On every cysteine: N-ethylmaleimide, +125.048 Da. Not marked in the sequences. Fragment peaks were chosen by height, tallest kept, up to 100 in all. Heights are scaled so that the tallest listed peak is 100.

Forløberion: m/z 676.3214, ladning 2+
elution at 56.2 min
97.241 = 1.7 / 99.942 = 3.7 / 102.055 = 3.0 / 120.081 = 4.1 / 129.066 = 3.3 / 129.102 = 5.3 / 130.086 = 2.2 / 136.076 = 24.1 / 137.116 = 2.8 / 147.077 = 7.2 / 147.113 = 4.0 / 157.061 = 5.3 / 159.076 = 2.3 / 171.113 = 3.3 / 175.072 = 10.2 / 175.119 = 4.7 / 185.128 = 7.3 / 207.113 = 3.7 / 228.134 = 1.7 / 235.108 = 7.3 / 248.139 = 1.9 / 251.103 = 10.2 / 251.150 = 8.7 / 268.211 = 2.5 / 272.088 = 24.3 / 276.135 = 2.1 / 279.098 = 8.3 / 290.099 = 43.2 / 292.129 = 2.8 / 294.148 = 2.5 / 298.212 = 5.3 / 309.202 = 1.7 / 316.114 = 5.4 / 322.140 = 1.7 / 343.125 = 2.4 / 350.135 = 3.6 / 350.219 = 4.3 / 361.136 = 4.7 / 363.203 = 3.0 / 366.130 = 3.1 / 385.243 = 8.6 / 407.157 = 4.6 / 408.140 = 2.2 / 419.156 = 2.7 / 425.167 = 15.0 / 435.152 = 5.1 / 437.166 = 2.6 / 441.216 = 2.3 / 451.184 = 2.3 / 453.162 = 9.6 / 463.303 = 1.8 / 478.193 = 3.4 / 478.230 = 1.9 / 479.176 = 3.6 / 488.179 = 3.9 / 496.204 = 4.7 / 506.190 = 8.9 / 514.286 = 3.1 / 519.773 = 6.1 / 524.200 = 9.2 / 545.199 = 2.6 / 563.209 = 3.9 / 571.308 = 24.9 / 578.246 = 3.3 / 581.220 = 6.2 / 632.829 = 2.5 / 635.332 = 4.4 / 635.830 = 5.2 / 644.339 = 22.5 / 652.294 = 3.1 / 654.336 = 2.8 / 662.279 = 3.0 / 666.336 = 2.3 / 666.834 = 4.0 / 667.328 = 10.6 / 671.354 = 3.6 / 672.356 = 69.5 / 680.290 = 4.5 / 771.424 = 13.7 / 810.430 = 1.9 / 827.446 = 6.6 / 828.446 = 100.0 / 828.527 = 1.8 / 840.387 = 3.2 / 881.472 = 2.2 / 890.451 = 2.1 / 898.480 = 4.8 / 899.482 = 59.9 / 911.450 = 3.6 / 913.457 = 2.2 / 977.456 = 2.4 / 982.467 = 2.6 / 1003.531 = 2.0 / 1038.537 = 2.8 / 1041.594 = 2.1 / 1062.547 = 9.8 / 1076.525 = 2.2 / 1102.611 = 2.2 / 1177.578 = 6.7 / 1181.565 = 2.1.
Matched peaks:
y1: 185.128
y2: 298.212
y3: 385.243
y4: 514.286
y5: 571.308
y6: 672.356
y7: 771.424
y8: 828.446
y9: 899.482
y10: 1062.547
y11: 1177.578
b2: 175.072
b3: 290.099
b4: 453.162
b5: 524.200
b6: 581.220
b7: 680.290
y8-H2O: 810.430
y9-H2O: 881.472
b2-H2O: 157.061
b3-H2O: 272.088
b4-H2O: 435.152
b5-H2O: 506.190
b6-H2O: 563.209
b7-H2O: 662.279
a2: 147.077
a4: 425.167
a5: 496.204
a7: 652.294
internal-AG: 129.066
internal-TG: 159.076
internal-YA-CO: 207.113
internal-AGV: 228.134
internal-YA: 235.108
internal-DY-CO: 251.103
internal-DY: 279.098
internal-YAG: 292.129
internal-DYA: 350.135
internal-SDY: 366.130
internal-DYAG: 407.157
internal-SDYA: 437.166
imm E: 102.055
imm Y: 136.076
Best match: SSDYAGVTGESLR[Label:13C(6)15N(4)]
ID confidence: 99%
Mods: a heavy SILAC label on R13
Cleavages seen: 11 of 12
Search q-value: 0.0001
From protein: GTPase-GDP dissociation stimulator vimar (vimar, A1Z6S7)
Position in protein: 457-469
Neutral mass: 1350.628 Da
Residues whose order the peaks leave open: none

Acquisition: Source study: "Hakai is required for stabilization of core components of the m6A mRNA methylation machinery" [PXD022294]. Sampled organism(s): Drosophila melanogaster. The sample: strain: S2R+; material: cells; silac mix: Hakai knockdown (heavy) vs lacZ control knockdown (light), forward. The digest was prepared with trypsin. Instrument: Q Exactive Plus; fragmentation: HCD.